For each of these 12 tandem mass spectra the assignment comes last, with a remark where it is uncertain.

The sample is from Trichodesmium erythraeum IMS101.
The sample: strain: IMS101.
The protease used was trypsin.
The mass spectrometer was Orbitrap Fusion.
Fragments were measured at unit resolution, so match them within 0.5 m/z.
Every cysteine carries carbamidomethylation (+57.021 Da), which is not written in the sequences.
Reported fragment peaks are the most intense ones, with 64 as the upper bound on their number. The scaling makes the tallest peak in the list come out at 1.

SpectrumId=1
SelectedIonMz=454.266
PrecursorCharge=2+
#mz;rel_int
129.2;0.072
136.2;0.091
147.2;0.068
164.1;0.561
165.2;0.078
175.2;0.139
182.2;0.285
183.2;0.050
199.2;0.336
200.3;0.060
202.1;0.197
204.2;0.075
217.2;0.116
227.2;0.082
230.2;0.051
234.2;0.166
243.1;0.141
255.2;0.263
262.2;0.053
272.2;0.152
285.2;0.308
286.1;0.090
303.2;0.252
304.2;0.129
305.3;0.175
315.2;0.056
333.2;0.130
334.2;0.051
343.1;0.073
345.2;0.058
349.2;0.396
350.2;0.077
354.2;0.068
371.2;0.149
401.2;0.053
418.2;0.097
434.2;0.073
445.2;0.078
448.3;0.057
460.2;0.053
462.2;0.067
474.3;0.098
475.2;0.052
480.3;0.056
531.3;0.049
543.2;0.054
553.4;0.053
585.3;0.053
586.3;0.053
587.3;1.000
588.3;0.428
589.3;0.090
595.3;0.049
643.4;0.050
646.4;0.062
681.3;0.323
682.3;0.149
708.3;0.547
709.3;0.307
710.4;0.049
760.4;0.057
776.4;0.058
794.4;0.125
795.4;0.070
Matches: {"ILSNFVSK": 0.90}
Formula: C42H70N10O12 | Taxon: Trichodesmium erythraeum
Peak assignments: {"147.2": "y_1", "199.2": "a_2", "217.2": "y_2-NH3", "227.2": "b_2", "234.2": "y_2", "315.2": "y_3-H2O", "333.2": "y_3", "462.2": "y_4-H2O", "480.3": "y_4", "646.4": "a_6", "681.3": "y_6", "682.3": "y_6 M+1", "776.4": "y_7-H2O", "794.4": "y_7", "795.4": "y_7 M+1"}

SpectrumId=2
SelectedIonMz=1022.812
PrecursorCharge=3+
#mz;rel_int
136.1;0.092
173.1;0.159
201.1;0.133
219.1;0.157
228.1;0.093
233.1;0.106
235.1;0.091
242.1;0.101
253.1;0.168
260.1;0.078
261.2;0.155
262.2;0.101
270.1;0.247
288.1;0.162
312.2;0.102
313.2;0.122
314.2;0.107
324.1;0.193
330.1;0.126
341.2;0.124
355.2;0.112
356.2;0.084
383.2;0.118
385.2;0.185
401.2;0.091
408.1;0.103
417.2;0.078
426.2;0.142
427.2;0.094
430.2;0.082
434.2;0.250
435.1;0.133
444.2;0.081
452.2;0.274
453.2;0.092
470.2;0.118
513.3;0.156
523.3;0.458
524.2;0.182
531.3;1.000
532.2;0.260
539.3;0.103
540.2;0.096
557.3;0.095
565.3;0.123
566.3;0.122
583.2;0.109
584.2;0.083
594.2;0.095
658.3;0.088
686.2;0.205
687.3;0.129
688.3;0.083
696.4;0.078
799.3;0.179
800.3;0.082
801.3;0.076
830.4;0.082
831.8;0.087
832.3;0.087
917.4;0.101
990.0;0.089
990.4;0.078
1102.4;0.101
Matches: {"VQDTLDGEGESAFAGNAVFGAISDAIPGDDK": 0.90, "EASLSLLDEEDAKETAPYFDYIIQAM[+15.9949]S at M+1": 0.05}
The evidence is split between these peptides.
Formula: C131H200N34O51 | Taxon: Trichodesmium erythraeum
Peak assignments, taking the likeliest candidate: {"228.1": "b_2", "417.2": "y_4-NH3", "426.2": "b_4-H2O", "434.2": "y_4", "444.2": "b_4", "513.3": "y_5-H2O", "531.3": "y_5", "532.2": "y_5 M+1", "539.3": "b_5-H2O", "557.3": "b_5", "830.4": "y_8", "831.8": "b_17^2", "917.4": "y_9"}

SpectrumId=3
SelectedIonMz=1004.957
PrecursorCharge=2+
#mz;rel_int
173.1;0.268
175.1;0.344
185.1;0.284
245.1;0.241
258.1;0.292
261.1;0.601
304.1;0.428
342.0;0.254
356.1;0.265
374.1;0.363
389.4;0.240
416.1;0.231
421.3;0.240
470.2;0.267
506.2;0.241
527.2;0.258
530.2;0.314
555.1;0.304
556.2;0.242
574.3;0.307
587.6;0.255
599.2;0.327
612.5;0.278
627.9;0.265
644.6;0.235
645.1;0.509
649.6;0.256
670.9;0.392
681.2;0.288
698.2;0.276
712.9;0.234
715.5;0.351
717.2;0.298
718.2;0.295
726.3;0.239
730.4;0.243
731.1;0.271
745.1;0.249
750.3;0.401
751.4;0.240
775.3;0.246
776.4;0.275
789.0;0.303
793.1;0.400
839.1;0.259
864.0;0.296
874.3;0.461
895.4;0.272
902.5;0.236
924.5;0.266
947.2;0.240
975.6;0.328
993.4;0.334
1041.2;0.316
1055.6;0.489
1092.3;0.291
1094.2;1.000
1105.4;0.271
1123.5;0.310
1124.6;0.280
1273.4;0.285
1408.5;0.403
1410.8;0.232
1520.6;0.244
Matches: {"EMLVETAIEQDDEVMEK": 0.90}
Formula: C83H137N19O34S2 | Taxon: Trichodesmium erythraeum
Peak assignments: {"258.1": "y_2-H2O", "261.1": "b_2", "356.1": "b_3-H2O", "374.1": "b_3", "506.2": "y_4", "574.3": "a_5", "750.3": "y_6", "751.4": "y_6 M+1", "993.4": "y_8", "1105.4": "y_9-NH3"}

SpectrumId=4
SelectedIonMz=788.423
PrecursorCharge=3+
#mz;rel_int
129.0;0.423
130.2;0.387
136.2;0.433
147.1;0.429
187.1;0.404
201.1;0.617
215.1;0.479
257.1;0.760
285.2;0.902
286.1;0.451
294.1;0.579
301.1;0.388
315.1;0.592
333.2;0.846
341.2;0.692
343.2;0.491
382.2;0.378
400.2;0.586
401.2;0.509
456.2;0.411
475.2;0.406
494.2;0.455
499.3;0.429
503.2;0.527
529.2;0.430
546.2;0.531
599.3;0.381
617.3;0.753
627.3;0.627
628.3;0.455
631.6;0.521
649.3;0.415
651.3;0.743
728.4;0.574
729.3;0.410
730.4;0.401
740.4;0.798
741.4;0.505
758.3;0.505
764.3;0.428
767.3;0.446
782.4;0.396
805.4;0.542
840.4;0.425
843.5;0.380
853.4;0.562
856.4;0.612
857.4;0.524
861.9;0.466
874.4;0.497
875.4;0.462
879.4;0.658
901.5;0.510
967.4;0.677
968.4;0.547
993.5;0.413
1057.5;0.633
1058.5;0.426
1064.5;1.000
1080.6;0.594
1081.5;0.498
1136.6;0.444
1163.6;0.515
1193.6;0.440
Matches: {"HFDVQLLGGIILHQGQIAEM[+15.9949]K": 0.99}
Formula: C106H171N29O30S | Taxon: Trichodesmium erythraeum
Peak assignments: {"147.1": "y_1", "257.1": "a_2", "285.2": "b_2", "294.1": "y_2", "400.2": "b_3", "494.2": "y_4", "627.3": "b_5", "740.4": "b_6", "782.4": "parent-H2O^3", "853.4": "b_7", "879.4": "b_16^2", "967.4": "b_9", "1057.5": "y_9", "1058.5": "y_9 M+1", "1080.6": "b_10", "1081.5": "b_10 M+1", "1193.6": "b_11"}

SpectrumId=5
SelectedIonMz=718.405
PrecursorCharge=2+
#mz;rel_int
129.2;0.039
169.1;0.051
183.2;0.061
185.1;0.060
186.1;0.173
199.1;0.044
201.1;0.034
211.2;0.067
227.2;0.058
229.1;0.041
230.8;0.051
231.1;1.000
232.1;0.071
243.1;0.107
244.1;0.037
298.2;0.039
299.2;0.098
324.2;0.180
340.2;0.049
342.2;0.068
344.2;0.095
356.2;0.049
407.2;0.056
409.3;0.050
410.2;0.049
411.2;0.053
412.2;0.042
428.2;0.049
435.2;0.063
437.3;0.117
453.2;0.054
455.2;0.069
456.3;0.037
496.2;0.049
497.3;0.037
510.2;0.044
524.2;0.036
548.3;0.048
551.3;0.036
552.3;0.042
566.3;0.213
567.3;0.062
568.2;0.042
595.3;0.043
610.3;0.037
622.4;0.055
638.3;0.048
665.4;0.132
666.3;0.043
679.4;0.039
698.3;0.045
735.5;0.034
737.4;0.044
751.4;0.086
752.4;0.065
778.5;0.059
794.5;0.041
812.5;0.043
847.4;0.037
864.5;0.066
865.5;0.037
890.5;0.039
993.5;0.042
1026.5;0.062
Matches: {"GQLEPLLIEVLPD": 0.99}
Formula: C66H110N14O21 | Taxon: Trichodesmium erythraeum
Peak assignments: {"169.1": "b_2-NH3", "186.1": "b_2", "231.1": "y_2", "299.2": "b_3", "344.2": "y_3", "411.2": "b_4-NH3", "428.2": "b_4", "638.3": "b_6", "751.4": "b_7", "847.4": "b_8-NH3", "864.5": "b_8", "865.5": "b_8 M+1", "993.5": "b_9"}

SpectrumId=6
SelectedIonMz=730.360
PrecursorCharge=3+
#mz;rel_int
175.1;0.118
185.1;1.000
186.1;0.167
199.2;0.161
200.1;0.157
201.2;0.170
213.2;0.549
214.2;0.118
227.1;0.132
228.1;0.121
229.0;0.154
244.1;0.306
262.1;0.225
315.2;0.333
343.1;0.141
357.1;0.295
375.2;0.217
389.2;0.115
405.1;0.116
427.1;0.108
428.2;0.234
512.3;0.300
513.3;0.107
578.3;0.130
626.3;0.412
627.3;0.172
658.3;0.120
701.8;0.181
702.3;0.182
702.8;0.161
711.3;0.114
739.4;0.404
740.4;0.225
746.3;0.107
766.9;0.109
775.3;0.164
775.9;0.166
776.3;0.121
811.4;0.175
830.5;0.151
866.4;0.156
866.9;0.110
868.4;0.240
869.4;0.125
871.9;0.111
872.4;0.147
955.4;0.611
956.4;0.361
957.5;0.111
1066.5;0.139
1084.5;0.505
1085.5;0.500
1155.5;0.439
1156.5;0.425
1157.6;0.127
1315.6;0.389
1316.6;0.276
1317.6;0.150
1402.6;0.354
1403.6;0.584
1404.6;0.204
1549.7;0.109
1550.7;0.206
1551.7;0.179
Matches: {"VILDQAFSCAESELNHLSR": 0.99}
Formula: C93H149N27O32S | Taxon: Trichodesmium erythraeum
Peak assignments: {"175.1": "y_1", "185.1": "a_2", "213.2": "b_2", "244.1": "y_2-H2O", "262.1": "y_2", "375.2": "y_3", "512.3": "y_4", "513.3": "y_4 M+1", "578.3": "y_10^2", "626.3": "y_5", "627.3": "y_5 M+1", "658.3": "y_11^2", "702.3": "y_12^2", "739.4": "y_6", "740.4": "y_6 M+1", "775.3": "y_13^2", "830.5": "b_15-H2O^2", "868.4": "y_7", "869.4": "y_7 M+1", "955.4": "y_8", "956.4": "y_8 M+1", "1066.5": "y_9-H2O", "1084.5": "y_9", "1155.5": "y_10", "1315.6": "y_11", "1316.6": "y_11 M+1", "1402.6": "y_12", "1549.7": "y_13"}

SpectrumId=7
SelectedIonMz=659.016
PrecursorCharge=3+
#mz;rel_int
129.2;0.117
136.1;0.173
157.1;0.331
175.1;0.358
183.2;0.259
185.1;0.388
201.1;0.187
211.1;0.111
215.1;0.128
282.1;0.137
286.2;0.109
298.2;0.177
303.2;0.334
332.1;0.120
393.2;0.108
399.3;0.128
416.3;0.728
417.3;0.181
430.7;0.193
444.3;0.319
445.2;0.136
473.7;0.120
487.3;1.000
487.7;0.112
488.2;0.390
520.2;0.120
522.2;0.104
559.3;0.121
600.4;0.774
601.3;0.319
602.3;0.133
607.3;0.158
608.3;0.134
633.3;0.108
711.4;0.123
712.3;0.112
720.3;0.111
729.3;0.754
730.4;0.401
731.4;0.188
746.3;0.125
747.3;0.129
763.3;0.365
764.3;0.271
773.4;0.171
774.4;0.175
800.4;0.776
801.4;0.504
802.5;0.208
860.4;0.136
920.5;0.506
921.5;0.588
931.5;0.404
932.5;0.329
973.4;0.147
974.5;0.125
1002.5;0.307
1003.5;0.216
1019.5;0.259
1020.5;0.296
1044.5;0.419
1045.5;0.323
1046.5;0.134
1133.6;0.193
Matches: {"LKDNYEPIAMAELAIAGR": 0.99}
Formula: C87H143N23O27S | Taxon: Trichodesmium erythraeum
Peak assignments: {"136.1": "Imm-Y", "157.1": "y_1-H2O", "175.1": "y_1", "215.1": "y_2-NH3", "303.2": "y_3", "416.3": "y_4", "417.3": "y_4 M+1", "430.7": "b_7^2", "487.3": "y_5", "487.7": "b_8^2", "600.4": "y_6", "601.3": "y_6 M+1", "607.3": "y_12^2", "711.4": "y_7-H2O", "729.3": "y_7", "730.4": "y_7 M+1", "746.3": "b_6-NH3", "763.3": "b_6", "800.4": "y_8", "801.4": "y_8 M+1", "860.4": "b_7", "931.5": "y_9 or y_17^2", "973.4": "b_8", "1002.5": "y_10", "1003.5": "y_10 M+1", "1044.5": "b_9", "1045.5": "b_9 M+1"}

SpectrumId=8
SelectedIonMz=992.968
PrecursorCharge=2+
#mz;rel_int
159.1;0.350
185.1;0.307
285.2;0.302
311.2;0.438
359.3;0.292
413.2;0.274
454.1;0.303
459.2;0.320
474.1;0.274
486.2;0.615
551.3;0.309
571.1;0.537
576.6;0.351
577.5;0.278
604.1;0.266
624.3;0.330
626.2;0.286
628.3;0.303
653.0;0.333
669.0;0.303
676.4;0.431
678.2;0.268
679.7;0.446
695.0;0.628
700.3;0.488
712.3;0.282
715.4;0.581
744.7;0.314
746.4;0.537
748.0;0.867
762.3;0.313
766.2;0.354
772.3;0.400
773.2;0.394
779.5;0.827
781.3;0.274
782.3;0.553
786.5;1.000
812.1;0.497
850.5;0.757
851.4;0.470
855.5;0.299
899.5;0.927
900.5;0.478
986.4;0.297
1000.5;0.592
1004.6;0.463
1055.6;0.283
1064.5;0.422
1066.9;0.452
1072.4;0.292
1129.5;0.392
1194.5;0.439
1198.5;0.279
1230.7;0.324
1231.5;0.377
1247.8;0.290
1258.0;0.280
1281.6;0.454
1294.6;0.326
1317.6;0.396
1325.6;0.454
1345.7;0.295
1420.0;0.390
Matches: {"WNSDTSTETIASVM[+15.9949]SALR": 0.90}
Formula: C82H133N23O32S | Taxon: Trichodesmium erythraeum
Peak assignments: {"359.3": "y_3", "486.2": "b_4-NH3", "604.1": "b_5", "779.5": "y_7", "850.5": "y_8", "851.4": "y_8 M+1", "1064.5": "y_10", "1294.6": "y_12"}

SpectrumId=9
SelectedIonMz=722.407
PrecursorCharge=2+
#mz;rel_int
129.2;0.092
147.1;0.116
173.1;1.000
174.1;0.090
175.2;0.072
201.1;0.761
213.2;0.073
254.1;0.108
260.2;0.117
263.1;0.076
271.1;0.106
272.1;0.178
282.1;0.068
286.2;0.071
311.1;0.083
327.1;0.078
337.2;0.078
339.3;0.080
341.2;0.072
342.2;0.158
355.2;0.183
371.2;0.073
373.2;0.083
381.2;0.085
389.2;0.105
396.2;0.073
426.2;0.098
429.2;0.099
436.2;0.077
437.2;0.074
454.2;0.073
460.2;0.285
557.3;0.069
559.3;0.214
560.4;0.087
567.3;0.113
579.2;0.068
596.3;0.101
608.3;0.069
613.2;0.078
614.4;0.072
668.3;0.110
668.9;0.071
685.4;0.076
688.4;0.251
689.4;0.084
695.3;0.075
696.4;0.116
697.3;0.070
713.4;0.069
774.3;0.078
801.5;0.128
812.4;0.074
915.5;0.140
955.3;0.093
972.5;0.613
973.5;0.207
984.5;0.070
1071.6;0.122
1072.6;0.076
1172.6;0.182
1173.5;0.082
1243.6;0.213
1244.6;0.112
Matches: {"TVATVGNLEVAEIK": 0.99}
Formula: C63H110N16O22 | Taxon: Trichodesmium erythraeum
Peak assignments: {"129.2": "y_1-H2O", "147.1": "y_1", "173.1": "a_2", "201.1": "b_2", "254.1": "b_3-H2O", "260.2": "y_2", "272.1": "b_3", "355.2": "b_4-H2O", "371.2": "y_3-H2O", "373.2": "b_4", "389.2": "y_3", "454.2": "b_5-H2O", "460.2": "y_4", "559.3": "y_5", "560.4": "y_5 M+1", "688.4": "y_6", "689.4": "y_6 M+1", "713.4": "parent-H2O^2", "801.5": "y_7", "915.5": "y_8", "972.5": "y_9", "973.5": "y_9 M+1", "984.5": "b_10", "1071.6": "y_10", "1072.6": "y_10 M+1", "1172.6": "y_11", "1173.5": "y_11 M+1", "1243.6": "y_12", "1244.6": "y_12 M+1"}

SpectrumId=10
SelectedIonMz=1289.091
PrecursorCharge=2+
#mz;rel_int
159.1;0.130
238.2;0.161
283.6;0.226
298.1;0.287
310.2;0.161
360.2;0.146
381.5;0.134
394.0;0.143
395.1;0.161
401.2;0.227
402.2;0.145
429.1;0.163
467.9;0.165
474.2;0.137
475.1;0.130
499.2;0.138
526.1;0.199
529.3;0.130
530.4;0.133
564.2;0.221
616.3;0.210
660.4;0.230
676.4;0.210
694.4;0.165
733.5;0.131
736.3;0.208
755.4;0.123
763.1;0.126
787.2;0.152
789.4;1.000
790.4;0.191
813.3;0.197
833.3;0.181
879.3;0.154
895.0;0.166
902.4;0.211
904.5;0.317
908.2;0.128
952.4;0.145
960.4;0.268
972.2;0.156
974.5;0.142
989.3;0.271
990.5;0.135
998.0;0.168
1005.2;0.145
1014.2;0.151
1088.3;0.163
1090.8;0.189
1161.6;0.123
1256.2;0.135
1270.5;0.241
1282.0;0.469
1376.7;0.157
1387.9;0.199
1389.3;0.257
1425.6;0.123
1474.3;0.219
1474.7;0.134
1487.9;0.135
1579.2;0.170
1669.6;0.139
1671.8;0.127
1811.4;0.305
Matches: {"NNSFNTETYQEIFSLPQNSSEK": 0.60}
Peak assignments: {"298.1": "b_3-H2O", "564.2": "y_5", "660.4": "b_6-H2O", "789.4": "y_7", "790.4": "y_7 M+1", "902.4": "y_8", "908.2": "b_8", "989.3": "y_9", "1669.6": "y_14"}

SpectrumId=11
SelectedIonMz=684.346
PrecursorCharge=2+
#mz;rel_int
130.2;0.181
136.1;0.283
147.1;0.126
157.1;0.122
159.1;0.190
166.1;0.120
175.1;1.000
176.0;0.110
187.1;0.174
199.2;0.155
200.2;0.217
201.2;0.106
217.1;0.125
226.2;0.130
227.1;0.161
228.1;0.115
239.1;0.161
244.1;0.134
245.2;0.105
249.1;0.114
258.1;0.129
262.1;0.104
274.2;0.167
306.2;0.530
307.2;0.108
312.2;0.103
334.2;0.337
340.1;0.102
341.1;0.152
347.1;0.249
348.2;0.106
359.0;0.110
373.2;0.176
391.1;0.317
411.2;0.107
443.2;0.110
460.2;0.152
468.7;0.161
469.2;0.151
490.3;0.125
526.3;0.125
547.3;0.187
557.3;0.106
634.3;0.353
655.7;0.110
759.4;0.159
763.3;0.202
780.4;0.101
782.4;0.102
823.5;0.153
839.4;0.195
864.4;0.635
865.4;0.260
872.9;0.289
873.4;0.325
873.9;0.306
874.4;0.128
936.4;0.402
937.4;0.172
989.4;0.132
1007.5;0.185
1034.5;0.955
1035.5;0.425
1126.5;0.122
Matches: {"FWGITESSLAEK": 0.99}
Formula: C63H94N14O20 | Taxon: Trichodesmium erythraeum
Peak assignments: {"147.1": "y_1", "159.1": "Imm-W", "258.1": "y_2-H2O", "306.2": "a_2", "334.2": "b_2", "347.1": "y_3", "373.2": "b_3-H2O", "391.1": "b_3", "443.2": "y_4-NH3", "460.2": "y_4", "547.3": "y_5", "634.3": "y_6", "763.3": "y_7", "864.4": "y_8", "865.4": "y_8 M+1", "1034.5": "y_10", "1035.5": "y_10 M+1"}

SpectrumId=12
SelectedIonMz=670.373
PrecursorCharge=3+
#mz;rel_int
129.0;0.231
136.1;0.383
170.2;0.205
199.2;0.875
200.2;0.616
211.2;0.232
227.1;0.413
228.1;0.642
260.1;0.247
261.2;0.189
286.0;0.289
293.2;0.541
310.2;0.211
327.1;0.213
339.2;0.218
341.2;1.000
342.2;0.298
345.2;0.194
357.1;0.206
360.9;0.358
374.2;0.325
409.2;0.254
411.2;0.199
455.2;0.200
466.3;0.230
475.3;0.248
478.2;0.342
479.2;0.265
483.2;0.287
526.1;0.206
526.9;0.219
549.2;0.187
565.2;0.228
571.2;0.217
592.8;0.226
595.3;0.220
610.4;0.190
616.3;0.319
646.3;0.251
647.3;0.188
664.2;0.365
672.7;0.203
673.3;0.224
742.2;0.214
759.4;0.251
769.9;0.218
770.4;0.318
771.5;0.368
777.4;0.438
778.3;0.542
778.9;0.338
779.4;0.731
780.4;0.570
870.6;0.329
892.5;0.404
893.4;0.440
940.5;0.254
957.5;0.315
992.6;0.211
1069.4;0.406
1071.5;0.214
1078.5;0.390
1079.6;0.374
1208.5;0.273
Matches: {"LLNIPNHESVIYEINLK": 0.99}
Formula: C92H149N23O27 | Taxon: Trichodesmium erythraeum
Peak assignments: {"129.0": "y_1-H2O", "136.1": "Imm-Y", "199.2": "a_2", "227.1": "b_2", "260.1": "y_2", "341.2": "b_3", "357.1": "y_3-NH3", "374.2": "y_3", "466.3": "b_8^2", "595.3": "y_15^3 or y_10-H2O^2", "616.3": "y_5", "673.3": "y_11^2", "778.3": "y_13^2", "779.4": "y_6", "892.5": "y_7", "1078.5": "y_9"}